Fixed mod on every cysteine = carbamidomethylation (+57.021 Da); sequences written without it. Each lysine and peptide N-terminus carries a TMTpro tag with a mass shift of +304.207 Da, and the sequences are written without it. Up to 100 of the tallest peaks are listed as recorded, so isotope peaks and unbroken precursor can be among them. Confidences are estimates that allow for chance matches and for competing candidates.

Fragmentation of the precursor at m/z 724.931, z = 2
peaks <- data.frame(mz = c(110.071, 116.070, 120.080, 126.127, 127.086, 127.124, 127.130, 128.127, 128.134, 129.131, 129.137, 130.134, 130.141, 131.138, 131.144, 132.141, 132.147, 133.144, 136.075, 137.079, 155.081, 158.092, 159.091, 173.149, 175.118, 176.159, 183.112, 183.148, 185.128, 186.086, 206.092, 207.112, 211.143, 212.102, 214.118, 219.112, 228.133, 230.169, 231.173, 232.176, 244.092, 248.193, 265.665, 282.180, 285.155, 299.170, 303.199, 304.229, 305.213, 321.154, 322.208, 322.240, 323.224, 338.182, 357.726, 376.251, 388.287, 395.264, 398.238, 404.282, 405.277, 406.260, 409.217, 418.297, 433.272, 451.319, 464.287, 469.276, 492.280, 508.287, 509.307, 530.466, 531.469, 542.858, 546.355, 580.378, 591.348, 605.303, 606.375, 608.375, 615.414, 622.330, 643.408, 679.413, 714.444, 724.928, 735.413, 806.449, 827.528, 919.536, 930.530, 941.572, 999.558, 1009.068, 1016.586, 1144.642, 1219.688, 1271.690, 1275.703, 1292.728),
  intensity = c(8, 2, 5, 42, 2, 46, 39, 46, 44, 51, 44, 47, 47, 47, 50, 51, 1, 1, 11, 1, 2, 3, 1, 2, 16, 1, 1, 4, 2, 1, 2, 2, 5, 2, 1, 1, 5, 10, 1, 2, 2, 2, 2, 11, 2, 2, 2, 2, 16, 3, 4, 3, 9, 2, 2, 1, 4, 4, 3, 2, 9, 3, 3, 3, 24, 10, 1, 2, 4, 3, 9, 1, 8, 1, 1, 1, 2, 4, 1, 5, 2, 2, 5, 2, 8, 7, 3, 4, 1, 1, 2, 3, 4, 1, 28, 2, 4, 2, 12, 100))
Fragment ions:
- y1+, 175.12
- y2+, 338.18
- y3+, 409.22
- y4+, 508.29
- y5+, 622.33
- y6+, 735.41
- y7+, 806.45
- y8+, 919.54
- y9+, 1016.59
- b1+, 433.27
- b3+, 643.41
- b4+, 714.44
- b5+, 827.53
- b6+, 941.57
- y1-NH3+, 158.09
- y2-NH3+, 321.15
- y5-NH3+, 605.30
- y9-NH3+, 999.56
- a1+, 405.28
- a3+, 615.41
- p++, 724.93
- int PLA, 282.18
- int NVA, 285.16
- int ALN, 299.17
- int PLAL, 395.26
- int ALNV, 398.24
- int PLALN, 509.31
- int PLALNV, 608.38
- Imm-Y, 136.08
- tag ion, 305.21
- reporter, 126.13
- reporter, 127.12
- reporter, 127.13
- reporter, 128.13
- reporter, 128.13
- reporter, 129.13
- reporter, 129.14
- reporter, 130.13
- reporter, 130.14
- reporter, 131.14
- reporter, 131.14
- reporter, 132.14
- reporter, 132.15
- reporter, 133.14
- Imm-Y M+1, 137.08
Peptide: QPLALNVAYR
Confidence in the match: 99%
Modified residues: only the fixed ones; Backbone bonds with an ion: 9 of 9; Source protein: Interleukin enhancer-binding factor 2 (Ilf2, Q9CXY6); Order taken from the database: none

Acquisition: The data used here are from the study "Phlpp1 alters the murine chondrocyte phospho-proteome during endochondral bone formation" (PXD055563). Sample from Mus musculus. Sample conditions: material: chondrocytes; extract: total protein (unenriched); fraction: 11. Digested with trypsin. Spectra were acquired on Orbitrap Fusion Lumos.